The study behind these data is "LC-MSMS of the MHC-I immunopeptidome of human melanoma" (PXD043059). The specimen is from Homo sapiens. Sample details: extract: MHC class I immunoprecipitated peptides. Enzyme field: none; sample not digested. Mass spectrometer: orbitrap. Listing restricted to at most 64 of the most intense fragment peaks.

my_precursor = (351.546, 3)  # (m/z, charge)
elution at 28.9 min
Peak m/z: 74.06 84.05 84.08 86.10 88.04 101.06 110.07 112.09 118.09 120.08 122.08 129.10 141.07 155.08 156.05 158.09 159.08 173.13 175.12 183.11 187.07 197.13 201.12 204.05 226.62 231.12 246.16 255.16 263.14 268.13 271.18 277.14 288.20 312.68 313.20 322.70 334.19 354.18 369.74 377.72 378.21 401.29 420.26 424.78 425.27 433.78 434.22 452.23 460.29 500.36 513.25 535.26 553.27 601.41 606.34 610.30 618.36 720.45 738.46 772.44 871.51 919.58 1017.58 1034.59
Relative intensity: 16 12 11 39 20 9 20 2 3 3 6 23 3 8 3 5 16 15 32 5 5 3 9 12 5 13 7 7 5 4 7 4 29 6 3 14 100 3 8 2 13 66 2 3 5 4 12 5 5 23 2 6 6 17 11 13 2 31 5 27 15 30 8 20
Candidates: {"DAKHTVILR": 0.99}
Share of listed intensity explained: 57%
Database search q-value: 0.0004
Source protein: Beta-1-syntrophin (SNTB1, Q13884)
Measured neutral mass: 1051.616 Da
Fragment ions: 74.06: imm(T); 84.08: imm(K-NH3); 86.10: imm(L/I); 88.04: a1; 110.07: imm(H); 112.09: imm(R-NH3); 158.09: y1-NH3; 159.08: a2; 173.13: TV-CO internal; 175.12: y1; 183.11: TV-H2O internal; 187.07: b2; 201.12: TV internal; 226.62: b4^2; 268.13: b5-H2O^2; 271.18: y2-NH3; 277.14: b5^2; 288.20: y2; 313.20: y8^3; 369.74: y6^2; 401.29: y3; 424.78: y7-H2O^2; 425.27: y7-NH3^2; 433.78: y7^2; 434.22: b4-H2O; 452.23: b4; 460.29: y8-H2O^2; 500.36: y4; 535.26: b5-H2O; 553.27: b5; 601.41: y5; 720.45: y6-H2O; 738.46: y6; 919.58: y8-H2O